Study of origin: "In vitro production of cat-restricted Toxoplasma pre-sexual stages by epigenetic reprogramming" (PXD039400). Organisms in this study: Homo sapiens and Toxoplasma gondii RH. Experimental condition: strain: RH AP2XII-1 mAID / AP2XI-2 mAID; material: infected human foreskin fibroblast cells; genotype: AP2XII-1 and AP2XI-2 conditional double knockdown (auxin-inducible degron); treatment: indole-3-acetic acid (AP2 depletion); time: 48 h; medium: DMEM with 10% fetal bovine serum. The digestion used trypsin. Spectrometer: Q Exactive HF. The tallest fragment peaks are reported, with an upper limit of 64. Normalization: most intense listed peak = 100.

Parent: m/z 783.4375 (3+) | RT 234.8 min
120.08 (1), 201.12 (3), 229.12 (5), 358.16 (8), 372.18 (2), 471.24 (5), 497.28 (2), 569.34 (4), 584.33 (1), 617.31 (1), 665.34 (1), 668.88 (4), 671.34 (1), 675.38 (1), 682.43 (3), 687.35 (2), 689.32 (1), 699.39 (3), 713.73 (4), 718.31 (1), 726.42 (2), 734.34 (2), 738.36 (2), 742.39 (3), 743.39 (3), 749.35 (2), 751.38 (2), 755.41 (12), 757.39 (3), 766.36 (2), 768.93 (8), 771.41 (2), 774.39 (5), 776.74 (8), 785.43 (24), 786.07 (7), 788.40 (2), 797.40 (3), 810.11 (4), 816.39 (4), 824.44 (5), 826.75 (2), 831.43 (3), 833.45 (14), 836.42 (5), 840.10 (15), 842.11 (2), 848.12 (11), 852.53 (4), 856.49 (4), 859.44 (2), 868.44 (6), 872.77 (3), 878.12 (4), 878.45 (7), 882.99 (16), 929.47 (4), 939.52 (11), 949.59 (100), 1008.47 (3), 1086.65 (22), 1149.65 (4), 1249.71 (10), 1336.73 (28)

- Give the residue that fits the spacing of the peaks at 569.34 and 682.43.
  The observed gap, 113.09, agrees with the residue mass of leucine or isoleucine (L/I), 113.08.

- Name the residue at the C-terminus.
  R, arginine.

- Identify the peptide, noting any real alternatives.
  VEELIVESISYHPGIISPLPR
Confidence: 99%

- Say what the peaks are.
  y5 (569.34), y6 (682.43), y8 (852.53), y9 (949.59), y10 (1086.65), y11 (1249.71), y12 (1336.73), y12^2+ (668.88), y14^2+ (768.93), y15^2+ (833.45), y16^2+ (882.99), y17^2+ (939.52), b2 (229.12), b3 (358.16), b4 (471.24), b5 (584.33), y15-18^2+ (824.44), a2 (201.12), EEL internal (372.18)

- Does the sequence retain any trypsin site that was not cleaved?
  Zero.

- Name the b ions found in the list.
  b2, b3, b4 and b5.

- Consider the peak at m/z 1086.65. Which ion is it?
  m/z 1086.65 is assigned as y10, that is, the last 10 residues (HPGIISPLPR), charge 1+.